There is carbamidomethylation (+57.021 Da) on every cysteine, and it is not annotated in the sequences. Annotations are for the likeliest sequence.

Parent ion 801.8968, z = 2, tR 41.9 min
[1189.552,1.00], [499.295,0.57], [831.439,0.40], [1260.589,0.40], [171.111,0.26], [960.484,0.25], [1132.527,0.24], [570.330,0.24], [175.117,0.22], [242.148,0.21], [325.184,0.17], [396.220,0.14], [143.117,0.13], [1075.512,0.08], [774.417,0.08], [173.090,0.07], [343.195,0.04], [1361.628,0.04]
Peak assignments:
* 143.117 = a2
* 171.111 = b2
* 173.090 = int(AT)
* 175.117 = y1
* 242.148 = b3
* 325.184 = b4-H2O
* 343.195 = b4
* 396.220 = b5-H2O
* 499.295 = y4
* 570.330 = y5
* 774.417 = y7
* 831.439 = y8
* 960.484 = y9
* 1075.512 = y10
* 1132.527 = y11
* 1189.552 = y12
* 1260.589 = y13
* 1361.628 = y14
Best candidate: GLATAGGDEGGFAPNLR
Reliability: 99%
Modified residues: none; Elemental formula: C68H107N21O24; Precursor error: -0.5 ppm; Bond coverage: 12 of 16; Precursor neutral mass: 1601.779 Da

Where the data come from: Proteins were proteolysed with trypsin. Acquisition was done on Q Exactive.